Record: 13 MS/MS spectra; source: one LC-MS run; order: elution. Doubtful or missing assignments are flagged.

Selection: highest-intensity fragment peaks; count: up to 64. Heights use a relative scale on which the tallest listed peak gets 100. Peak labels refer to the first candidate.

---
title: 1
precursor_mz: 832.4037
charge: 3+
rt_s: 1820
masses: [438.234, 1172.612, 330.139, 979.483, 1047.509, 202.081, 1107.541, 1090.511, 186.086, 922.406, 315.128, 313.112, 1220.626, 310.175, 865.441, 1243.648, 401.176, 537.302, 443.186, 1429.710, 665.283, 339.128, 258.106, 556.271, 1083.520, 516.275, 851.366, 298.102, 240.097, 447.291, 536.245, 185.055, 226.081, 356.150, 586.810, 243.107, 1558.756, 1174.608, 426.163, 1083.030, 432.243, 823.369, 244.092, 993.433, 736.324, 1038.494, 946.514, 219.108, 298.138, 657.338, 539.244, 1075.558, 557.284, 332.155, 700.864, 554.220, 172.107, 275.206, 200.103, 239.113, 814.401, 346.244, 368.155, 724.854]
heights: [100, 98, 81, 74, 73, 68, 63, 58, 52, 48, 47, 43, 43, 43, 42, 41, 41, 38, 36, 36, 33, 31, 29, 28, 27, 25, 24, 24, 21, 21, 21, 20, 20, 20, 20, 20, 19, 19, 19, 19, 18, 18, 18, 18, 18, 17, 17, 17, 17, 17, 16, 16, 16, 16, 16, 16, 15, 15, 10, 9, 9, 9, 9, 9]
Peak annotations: 275.21 = y2 +KK; 346.24 = y3 +A; 447.29 = y4 +T; 946.51 = y8; 1075.56 = y9 +E; 1172.61 = y10 +P; 586.81 = y10 2+; 1243.65 = y11 +A; 1558.76 = y13 +EW; 1047.51 = y18 2+; 1083.03 = y19 2+ +A; 202.08 = b2 +SN; 330.14 = b3 +Q; 401.18 = b4 +A; 1038.49 = y18-H2O 2+; 185.06 = b2-NH3; 313.11 = b3-NH3; 298.14 = int PAE; 368.16 = int ETH; 536.25 = int PAETH; 665.28 = int PAETHE
Candidate peptides:
1. SNQAPAETHEWAPEEQELTAKK at M+1 (confidence 0.99)
Bond coverage: 11 of 21
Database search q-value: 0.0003
Protein match: Uncharacterized protein (PHATRDRAFT_49053, B7G9C2)
Neutral mass: 2494.189 Da (M+1 peak)
Order not fixed by the main ion series: S1-N2, P5-H9, E10-W11, E15-L18

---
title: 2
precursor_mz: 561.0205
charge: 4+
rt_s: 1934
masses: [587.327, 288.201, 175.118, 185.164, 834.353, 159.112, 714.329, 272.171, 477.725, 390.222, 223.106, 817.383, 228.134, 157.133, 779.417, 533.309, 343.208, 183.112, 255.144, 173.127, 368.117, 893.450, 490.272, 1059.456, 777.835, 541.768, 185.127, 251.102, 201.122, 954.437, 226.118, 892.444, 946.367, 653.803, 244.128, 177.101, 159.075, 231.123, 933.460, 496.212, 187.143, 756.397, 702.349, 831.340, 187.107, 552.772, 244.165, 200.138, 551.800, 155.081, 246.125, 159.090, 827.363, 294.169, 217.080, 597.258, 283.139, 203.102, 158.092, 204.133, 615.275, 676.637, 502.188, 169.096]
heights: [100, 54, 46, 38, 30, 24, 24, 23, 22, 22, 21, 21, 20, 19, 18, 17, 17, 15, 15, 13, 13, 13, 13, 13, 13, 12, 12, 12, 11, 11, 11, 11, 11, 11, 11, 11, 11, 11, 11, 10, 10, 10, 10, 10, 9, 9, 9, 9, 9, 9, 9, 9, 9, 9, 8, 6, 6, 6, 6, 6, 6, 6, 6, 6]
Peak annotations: 175.12 = y1 +R; 272.17 = y2 +P; 343.21 = y3 +A; 490.27 = y4 +F; 587.33 = y5 +P; 294.17 = y5 2+; 702.35 = y6 +D; 817.38 = y7 +D; 954.44 = y8 +H; 477.73 = y8 2+; 541.77 = y9 2+ +K; 676.64 = y17 3+; 714.33 = b6; 827.36 = b14 2+; 158.09 = y1-NH3; 255.14 = y2-NH3; 185.16 = a2; 368.12 = int HDD; 496.21 = int DKHD; 502.19 = int DRDD
Candidate peptides:
1. VLDRDDSELDKHDDPFAPR at M+1 (confidence 0.99)
Bond coverage: 11 of 18
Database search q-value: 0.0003
Protein match: ABC transporter domain-containing protein (PHATRDRAFT_31433, B7FRB6)
Neutral mass: 2240.053 Da (M+1 peak)
Order not fixed by the main ion series: V1-L2, D3-D6, S7-D10

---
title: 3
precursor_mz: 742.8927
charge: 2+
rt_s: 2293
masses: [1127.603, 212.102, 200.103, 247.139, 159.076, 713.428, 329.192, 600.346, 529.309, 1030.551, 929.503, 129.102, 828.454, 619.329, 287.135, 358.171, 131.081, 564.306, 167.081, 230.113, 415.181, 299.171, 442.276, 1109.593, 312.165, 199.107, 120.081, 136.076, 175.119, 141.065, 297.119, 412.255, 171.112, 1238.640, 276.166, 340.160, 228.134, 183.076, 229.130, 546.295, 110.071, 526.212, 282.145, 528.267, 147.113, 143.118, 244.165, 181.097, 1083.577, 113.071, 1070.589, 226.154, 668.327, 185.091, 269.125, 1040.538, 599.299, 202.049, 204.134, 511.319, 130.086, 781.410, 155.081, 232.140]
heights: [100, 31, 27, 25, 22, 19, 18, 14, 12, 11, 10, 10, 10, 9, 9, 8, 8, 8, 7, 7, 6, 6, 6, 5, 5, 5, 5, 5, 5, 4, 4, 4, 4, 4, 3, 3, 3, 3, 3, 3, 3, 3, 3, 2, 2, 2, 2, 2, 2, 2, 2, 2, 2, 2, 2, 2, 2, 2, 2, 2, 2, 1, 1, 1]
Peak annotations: no ion series assigned
Candidate peptides: no peptide assigned
Neutral mass: 1483.771 Da

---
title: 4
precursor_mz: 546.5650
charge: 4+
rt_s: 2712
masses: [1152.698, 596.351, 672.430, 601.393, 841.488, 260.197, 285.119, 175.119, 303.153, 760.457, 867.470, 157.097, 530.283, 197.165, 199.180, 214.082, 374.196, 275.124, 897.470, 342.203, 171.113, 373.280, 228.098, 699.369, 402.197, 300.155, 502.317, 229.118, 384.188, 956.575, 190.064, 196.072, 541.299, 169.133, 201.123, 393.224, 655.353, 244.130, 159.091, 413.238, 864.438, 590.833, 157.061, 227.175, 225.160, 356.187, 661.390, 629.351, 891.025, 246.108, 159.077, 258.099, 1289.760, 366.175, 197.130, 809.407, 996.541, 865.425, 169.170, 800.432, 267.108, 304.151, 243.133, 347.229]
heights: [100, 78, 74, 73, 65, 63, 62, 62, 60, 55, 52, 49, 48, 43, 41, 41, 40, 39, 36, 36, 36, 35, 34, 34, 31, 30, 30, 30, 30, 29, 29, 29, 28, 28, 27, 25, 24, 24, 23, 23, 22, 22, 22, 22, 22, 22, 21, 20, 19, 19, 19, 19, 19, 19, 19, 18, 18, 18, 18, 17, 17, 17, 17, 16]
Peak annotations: 260.20 = y2 +LK; 373.28 = y3 +L; 502.32 = y4 +E; 601.39 = y5 +V; 672.43 = y6 +A; 956.58 = y9 +GNI; 1152.70 = y11 +PV; 1289.76 = y12 +H; 841.49 = y16 2+; 891.03 = y17 2+ +V; 157.10 = b2 +VG; 244.13 = b3 +S; 402.20 = b5 +SA; 699.37 = b15 2+; 384.19 = b5-H2O; 228.10 = int SSA-H2O; 246.11 = int SSA; 300.16 = int AVE; 342.20 = int VEL; 374.20 = int VHH; 393.22 = int GVVH; 413.24 = int IAVE
Candidate peptides:
1. VGSSAVGVVHHPVGNIAVELLK at M+1 (confidence 0.99)
Bond coverage: 13 of 21
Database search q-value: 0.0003
Protein match: TNase-like domain-containing protein (PHATRDRAFT_50440, B7GE46)
Neutral mass: 2182.231 Da (M+1 peak)
Order not fixed by the main ion series: V1-G2, S4-A5, G7-H10, P12-V13, G14-N15, L21-K22

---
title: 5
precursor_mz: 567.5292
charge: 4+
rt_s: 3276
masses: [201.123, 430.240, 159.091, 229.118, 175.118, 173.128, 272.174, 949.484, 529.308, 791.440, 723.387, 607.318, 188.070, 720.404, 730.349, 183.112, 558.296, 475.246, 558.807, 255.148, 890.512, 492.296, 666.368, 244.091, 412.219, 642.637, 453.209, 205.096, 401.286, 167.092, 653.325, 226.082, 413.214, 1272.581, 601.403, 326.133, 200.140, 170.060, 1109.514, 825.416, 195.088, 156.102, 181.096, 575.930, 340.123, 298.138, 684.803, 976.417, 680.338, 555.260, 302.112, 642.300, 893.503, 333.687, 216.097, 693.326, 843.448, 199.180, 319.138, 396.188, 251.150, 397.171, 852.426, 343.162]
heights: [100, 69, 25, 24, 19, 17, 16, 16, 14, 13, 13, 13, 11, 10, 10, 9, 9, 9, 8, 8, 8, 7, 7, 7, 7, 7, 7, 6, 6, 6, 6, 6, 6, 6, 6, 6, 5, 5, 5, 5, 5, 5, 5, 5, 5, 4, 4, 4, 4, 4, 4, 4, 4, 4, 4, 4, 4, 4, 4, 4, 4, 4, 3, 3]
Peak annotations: 175.12 = y1 +R; 430.24 = y4 +PGT; 529.31 = y5 +V; 666.37 = y6 +H; 333.69 = y6 2+; 723.39 = y7 +G; 852.43 = y8 +E; 949.48 = y9 +P; 475.25 = y9 2+; 1109.51 = y10 +C(cam); 555.26 = y10 2+; 1272.58 = y11 +Y; 642.30 = y17 3+; 229.12 = b2 +DL; 413.21 = y4-NH3; 201.12 = a2; 167.09 = int GH-CO; 195.09 = int GH; 251.15 = int HL; 340.12 = int SDH; 453.21 = int LSDH; 642.64 = y17 3+ isotope
Candidate peptides:
1. DLLSLSDHLYC(cam)PEGHVPGTR at M+1 (confidence 0.99)
Bond coverage: 11 of 19
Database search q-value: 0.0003
Protein match: Uncharacterized protein (PHATRDRAFT_45653, B7FYE8)
Neutral mass: 2266.088 Da (M+1 peak)
Order not fixed by the main ion series: D1-L2, S4-L9, P17-T19

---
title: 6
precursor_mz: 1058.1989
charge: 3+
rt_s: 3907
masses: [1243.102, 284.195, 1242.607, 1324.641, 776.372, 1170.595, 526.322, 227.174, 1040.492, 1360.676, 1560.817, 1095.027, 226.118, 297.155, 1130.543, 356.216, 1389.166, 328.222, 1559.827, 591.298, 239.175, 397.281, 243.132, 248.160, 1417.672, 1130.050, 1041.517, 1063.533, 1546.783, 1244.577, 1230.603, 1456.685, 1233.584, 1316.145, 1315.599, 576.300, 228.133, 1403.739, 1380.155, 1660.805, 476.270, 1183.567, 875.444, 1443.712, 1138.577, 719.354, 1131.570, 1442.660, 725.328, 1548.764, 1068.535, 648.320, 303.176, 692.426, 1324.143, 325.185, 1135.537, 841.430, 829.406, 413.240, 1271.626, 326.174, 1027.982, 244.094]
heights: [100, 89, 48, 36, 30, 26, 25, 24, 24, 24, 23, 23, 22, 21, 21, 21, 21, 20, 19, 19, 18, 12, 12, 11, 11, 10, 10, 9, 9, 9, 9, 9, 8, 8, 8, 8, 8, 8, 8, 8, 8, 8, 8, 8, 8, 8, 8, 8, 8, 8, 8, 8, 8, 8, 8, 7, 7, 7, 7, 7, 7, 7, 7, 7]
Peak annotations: 248.16 = y2 +TK; 476.27 = y4 +DL; 648.32 = y5 +D(cam); 776.37 = y6 +Q; 875.44 = y7 +V; 1360.68 = y11; 1417.67 = y12 +G; 1660.81 = y14 +DK; 1130.05 = y20 2+; 1242.61 = y22 2+ +PQ; 1324.14 = y23 2+ +Y; 284.20 = b3 +AVL; 397.28 = b4 +L; 526.32 = b5 +E; 1170.60 = b11; 1233.58 = y22-H2O 2+; 1315.60 = y23-NH3 2+; 1380.16 = y24-NH3 2+; 297.16 = int PQA; 356.22 = int LLE; 1130.54 = y20 2+ isotope; 1243.10 = y22 2+ isotope
Candidate peptides:
1. AVLLEYPQAGQQDVDKGGWELVQD(cam)DLTK (confidence 0.65)
2. another sequence or form (confidence 0.35)
Neutral mass: 3171.575 Da

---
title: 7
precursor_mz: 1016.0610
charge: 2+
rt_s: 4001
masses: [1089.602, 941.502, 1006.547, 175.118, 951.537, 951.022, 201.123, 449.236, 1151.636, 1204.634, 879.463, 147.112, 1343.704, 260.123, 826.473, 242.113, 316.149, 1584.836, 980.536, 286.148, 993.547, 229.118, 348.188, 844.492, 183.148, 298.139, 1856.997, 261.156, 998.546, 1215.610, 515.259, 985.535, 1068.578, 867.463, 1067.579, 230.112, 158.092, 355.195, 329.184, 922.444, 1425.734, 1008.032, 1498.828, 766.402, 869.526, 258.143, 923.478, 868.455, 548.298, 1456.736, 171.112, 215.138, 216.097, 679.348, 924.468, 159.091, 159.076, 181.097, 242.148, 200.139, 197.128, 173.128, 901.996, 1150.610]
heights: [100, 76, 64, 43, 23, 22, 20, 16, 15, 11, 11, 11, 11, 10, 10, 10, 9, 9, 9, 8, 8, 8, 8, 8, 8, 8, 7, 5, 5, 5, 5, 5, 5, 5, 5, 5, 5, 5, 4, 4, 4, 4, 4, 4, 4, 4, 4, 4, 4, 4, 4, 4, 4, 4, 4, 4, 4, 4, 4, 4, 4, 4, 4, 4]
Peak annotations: 175.12 = y1 +R; 679.35 = y5; 879.46 = y7 +SL; 1089.60 = y9 +PI; 1204.63 = y10 +D; 951.02 = y17 2+; 229.12 = b2 +EV; 316.15 = b3 +S; 826.47 = b8; 941.50 = b9 +D; 1151.64 = b11 +PI; 1498.83 = b14 +SLF; 158.09 = y1-NH3; 286.15 = y2-NH3; 515.26 = y4-NH3; 1343.70 = y11-NH3; 1584.84 = y14-NH3; 298.14 = b3-H2O; 924.47 = b9-NH3; 201.12 = a2; 1006.55 = p-H2O 2+; 171.11 = int IG; 230.11 = int TQ; 242.15 = int IGA; 258.14 = int SIG; 348.19 = int SLF; 449.24 = int SLFT
Candidate peptides:
1. EVSIGAIRDPISLFTQQR at M+1 (confidence 0.99)
Bond coverage: 9 of 17
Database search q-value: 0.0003
Protein match: Eukaryotic translation initiation factor 3 subunit M (PTTT1_LOCUS25310, A0A8J9S7X9)
Neutral mass: 2030.107 Da (M+1 peak)
Order not fixed by the main ion series: I4-R8, P10-I11, S12-L13, T15-Q17

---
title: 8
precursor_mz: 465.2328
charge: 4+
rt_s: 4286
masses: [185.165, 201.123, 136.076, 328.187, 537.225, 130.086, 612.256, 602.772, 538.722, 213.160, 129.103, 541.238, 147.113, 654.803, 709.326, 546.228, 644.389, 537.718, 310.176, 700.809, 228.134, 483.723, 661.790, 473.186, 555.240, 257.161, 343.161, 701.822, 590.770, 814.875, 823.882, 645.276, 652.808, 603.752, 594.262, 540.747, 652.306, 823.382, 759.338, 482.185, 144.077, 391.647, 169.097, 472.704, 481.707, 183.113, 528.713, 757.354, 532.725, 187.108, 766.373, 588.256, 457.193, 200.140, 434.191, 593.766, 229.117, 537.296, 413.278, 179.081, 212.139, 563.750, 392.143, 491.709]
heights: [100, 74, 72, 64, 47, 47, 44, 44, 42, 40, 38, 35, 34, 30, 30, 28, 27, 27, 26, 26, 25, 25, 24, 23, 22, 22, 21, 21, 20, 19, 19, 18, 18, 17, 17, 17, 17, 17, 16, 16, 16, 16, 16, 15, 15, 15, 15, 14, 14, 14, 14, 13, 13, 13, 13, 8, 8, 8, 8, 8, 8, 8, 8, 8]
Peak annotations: 147.11 = y1 +K; 310.18 = y2 +Y; 546.23 = y8 2+; 602.77 = y9 2+ +I; 652.31 = y10 2+ +V; 709.33 = y11 2+ +N; 823.38 = y13 2+ +DL; 213.16 = b2 +LV; 328.19 = b3 +D; 129.10 = y1-H2O; 130.09 = y1-NH3; 537.23 = y8-H2O 2+; 537.72 = y8-NH3 2+; 593.77 = y9-H2O 2+; 594.26 = y9-NH3 2+; 700.81 = y11-NH3 2+; 757.35 = y12-NH3 2+; 814.88 = y13-NH3 2+; 185.17 = a2; 200.14 = int LN-CO; 201.12 = int DL-CO; 228.13 = int LN; 229.12 = int DL; 343.16 = int DLN; 136.08 = imm(Y); 652.81 = y10 2+ isotope; 823.88 = y13 2+ isotope
Candidate peptides:
1. LVDLNVIEQC(cam)VNLYK with a calcium ion in place of two protons (+37.947 Da) (unlocalised) (confidence 0.90)
Protein match: Carbonic anhydrase (CA, Q945G8)
Neutral mass: 1856.902 Da

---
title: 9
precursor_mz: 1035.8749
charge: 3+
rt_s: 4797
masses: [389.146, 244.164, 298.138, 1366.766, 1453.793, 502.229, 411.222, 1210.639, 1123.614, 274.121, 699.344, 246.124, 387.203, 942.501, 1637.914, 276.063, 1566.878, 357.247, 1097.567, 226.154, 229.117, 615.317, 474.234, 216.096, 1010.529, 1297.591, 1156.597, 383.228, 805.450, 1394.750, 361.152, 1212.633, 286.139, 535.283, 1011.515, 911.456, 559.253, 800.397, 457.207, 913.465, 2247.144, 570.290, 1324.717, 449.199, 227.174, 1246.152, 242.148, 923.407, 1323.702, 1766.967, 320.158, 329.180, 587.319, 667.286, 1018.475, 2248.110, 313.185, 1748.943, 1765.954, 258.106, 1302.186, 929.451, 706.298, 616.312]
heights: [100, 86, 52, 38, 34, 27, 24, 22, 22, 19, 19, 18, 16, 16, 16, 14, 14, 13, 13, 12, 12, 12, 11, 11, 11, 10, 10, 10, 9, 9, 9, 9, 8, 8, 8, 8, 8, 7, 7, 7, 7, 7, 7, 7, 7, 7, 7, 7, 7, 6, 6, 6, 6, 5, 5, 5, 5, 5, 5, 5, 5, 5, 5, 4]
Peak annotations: 244.16 = y2 +PK; 357.25 = y3 +I; 942.50 = y8; 1366.77 = y12; 1453.79 = y13 +S; 1566.88 = y14 +L; 1637.91 = y15 +A; 229.12 = b2 +LD; 389.15 = b3 +C(cam); 502.23 = b4 +L; 615.32 = b5 +L; 226.15 = y2-H2O; 1748.94 = y16-NH3; 361.15 = a3; 474.23 = a4; 587.32 = a5; 227.17 = int LL; 242.15 = int LQ; 246.12 = int C(cam)L-CO; 274.12 = int C(cam)L; 276.06 = int DC(cam); 286.14 = int LGD; 313.19 = int LQA; 329.18 = int SLQ; 387.20 = int C(cam)LL; 449.20 = int LGDY
Candidate peptides:
1. LDC(cam)LLGDYTSSLQALSPLTIHGEYVIPK at M+2 (confidence 0.90)
Bond coverage: 11 of 27
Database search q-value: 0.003
Protein match: Eukaryotic translation initiation factor 3 subunit L (PHATRDRAFT_1874, B7FV13)
Neutral mass: 3104.603 Da (M+2 peak)
Order not fixed by the main ion series: L1-D2, G6-Q13, P17-I20, H21-V25, P27-K28

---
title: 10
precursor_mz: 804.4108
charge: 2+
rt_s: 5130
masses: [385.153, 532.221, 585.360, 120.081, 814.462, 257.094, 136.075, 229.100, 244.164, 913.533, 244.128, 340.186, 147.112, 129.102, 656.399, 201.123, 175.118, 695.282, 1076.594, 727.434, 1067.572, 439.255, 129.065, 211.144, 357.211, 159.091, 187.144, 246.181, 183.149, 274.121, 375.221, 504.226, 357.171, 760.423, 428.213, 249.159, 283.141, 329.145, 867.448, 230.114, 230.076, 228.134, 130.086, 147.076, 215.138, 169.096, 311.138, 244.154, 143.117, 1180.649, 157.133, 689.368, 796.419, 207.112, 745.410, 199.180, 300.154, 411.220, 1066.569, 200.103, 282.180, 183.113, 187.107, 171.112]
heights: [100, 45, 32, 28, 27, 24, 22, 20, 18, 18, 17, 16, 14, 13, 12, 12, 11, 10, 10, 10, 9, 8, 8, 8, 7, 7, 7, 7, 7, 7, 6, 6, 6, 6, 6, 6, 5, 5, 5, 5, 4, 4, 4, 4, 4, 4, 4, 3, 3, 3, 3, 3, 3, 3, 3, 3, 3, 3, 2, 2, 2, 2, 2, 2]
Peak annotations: 147.11 = y1 +K; 246.18 = y2 +V; 375.22 = y3 +E; 585.36 = y5 +PI; 656.40 = y6 +A; 727.43 = y7 +A; 814.46 = y8 +S; 913.53 = y9 +V; 1076.59 = y10 +Y; 257.09 = b2 +C(pyrocam)I; 385.15 = b3 +Q; 532.22 = b4 +F; 695.28 = b5 +Y; 129.10 = y1-H2O; 130.09 = y1-NH3; 357.21 = y3-H2O; 229.10 = a2; 504.23 = a4; 169.10 = int AP; 183.15 = int PI-CO; 187.11 = int VS; 211.14 = int PI; 230.11 = int SAA; 282.18 = int API; 283.14 = int FY-CO; 311.14 = int FY; 340.19 = int PIE; 411.22 = int APIE; 439.26 = int PIEV; 120.08 = imm(F); 136.08 = imm(Y)
Candidate peptides:
1. C(pyrocam)IQFYVSAAPIEVK (confidence 0.75)
2. another sequence or form (confidence 0.25)
Neutral mass: 1606.807 Da

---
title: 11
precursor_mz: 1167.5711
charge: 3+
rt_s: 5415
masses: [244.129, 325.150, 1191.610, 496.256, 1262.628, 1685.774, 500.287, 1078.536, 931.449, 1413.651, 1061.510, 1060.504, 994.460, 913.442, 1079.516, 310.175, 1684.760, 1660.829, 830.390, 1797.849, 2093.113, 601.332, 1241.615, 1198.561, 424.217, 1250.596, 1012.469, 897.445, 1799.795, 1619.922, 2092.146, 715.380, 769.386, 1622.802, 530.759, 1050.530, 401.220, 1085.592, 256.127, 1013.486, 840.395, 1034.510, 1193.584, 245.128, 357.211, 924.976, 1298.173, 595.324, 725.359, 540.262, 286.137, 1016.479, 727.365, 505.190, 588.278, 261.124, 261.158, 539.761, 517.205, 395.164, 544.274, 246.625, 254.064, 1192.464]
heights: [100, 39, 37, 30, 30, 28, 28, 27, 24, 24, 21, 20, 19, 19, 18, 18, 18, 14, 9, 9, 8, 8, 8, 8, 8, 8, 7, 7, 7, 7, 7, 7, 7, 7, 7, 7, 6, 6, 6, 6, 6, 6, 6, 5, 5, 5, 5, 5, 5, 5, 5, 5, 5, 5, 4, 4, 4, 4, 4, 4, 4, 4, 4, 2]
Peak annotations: 310.18 = y2 +YK; 496.26 = y3 +W; 595.32 = y4 +V; 769.39 = y6 +SS; 897.45 = y7 +Q; 1012.47 = y8 +D; 1198.56 = y9 +W; 1413.65 = y11 +TN; 1684.76 = y14 +GDV; 1797.85 = y15 +I; 401.22 = b3 +(cam)-VPF; 500.29 = b4 +V; 601.33 = b5 +T; 715.38 = b6 +N; 830.39 = b7 +D; 931.45 = b8 +T; 1078.54 = b9 +F; 1191.61 = b10 +I; 1262.63 = b11 +A; 994.46 = y8-H2O; 913.44 = b8-H2O; 1060.50 = b9-H2O; 1061.51 = b9-NH3; 1050.53 = a9; 245.13 = int PF; 256.13 = int APS; 261.16 = int FI; 286.14 = int IGD; 357.21 = int SVIG; 517.21 = int TNWD; 1685.77 = y14 isotope
Candidate peptides:
1. (cam)-VPFVTNDTFIAPSASVIGDVTNWDQSSVWYK (confidence 0.75)
2. another sequence or form (confidence 0.25)
Neutral mass: 3499.691 Da

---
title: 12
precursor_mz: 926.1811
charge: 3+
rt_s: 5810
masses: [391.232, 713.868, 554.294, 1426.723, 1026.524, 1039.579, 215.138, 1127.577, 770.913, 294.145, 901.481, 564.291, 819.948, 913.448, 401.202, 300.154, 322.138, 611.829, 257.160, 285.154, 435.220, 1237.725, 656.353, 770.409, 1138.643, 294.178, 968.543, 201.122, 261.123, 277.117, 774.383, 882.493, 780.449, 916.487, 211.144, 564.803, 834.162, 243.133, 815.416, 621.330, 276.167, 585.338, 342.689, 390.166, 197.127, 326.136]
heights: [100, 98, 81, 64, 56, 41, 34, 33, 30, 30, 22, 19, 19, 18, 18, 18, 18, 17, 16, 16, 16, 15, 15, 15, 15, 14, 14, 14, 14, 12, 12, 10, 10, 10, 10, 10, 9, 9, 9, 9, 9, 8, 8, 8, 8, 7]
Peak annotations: 294.18 = y2 +FK; 391.23 = y3 +P; 554.29 = y4 +Y; 968.54 = y8; 1039.58 = y9 +A; 1138.64 = y10 +V; 1237.73 = y11 +V; 322.14 = b2 +(cam)-TY; 435.22 = b3 +L; 913.45 = b7; 1026.52 = b8 +I; 1127.58 = b9 +T; 564.29 = b9 2+; 656.35 = b11 2+ +LA; 1426.72 = b12 +D; 713.87 = b12 2+; 770.41 = b13 2+ +I; 819.95 = b14 2+ +V; 276.17 = y2-H2O; 611.83 = b10-H2O 2+; 294.15 = a2; 197.13 = int IT-H2O; 215.14 = int IT; 261.12 = int YP; 300.15 = int LAD; 401.20 = int TLAD
Candidate peptides:
1. (cam)-TYLVNHQITLADIVVASTLLYPFK (confidence 0.55)
2. another sequence or form (confidence 0.45)
Neutral mass: 2775.521 Da

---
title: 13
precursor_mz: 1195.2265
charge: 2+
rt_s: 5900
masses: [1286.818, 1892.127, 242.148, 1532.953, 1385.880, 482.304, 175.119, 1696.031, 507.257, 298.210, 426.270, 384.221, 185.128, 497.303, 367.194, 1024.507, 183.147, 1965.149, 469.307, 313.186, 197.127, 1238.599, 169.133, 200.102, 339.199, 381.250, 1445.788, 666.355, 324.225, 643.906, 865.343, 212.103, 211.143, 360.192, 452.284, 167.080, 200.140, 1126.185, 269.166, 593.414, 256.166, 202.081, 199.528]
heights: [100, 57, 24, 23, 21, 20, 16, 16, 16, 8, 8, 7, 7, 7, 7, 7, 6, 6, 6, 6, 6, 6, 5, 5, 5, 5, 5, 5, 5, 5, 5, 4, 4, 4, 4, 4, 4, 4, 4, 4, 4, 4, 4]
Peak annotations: 175.12 = y1 +R; 482.30 = y4 +PPI; 1286.82 = y12; 643.91 = y12 2+; 1385.88 = y13 +V; 1532.95 = y14 +F; 1696.03 = y15 +Y; 1892.13 = y17 +PV; 185.13 = b2 +AI; 298.21 = b3 +L; 426.27 = b4 +Q; 497.30 = b5 +A; 169.13 = int PV-CO; 183.15 = int PL-CO; 197.13 = int PV; 200.10 = int QA; 211.14 = int PL; 242.15 = int LQ; 313.19 = int LQA; 324.23 = int PLL; 360.19 = int PVY; 507.26 = int PVYF
Candidate peptides:
1. AILQAPVYFVPPLLLTAVPPIR at M+1 (confidence 0.90)
Bond coverage: 10 of 21
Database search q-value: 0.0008
Protein match: Sidoreflexin (PTTT1_LOCUS8710, A0A8J9SXF3)
Neutral mass: 2388.438 Da (M+1 peak)
Order not fixed by the main ion series: A1-I2, P6-V7, P11-V18, P19-I21

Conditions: The biological material was derived from Phaeodactylum tricornutum. The study follows the in vivo localisation of fluorescently tagged iron starvation induced proteins in the diatom Phaeodactylum tricornutum under different iron sources and iron status. A global proteomic analysis compared iron-deficient cells with iron-deficient cells exposed to the siderophore-analogue gallium-desferrichrome (Ga(III)-DFCH) to identify cellular responses to siderophores. Sample details: material: cells. Digestion of the proteins employed trypsin. The instrument was Q Exactive Plus.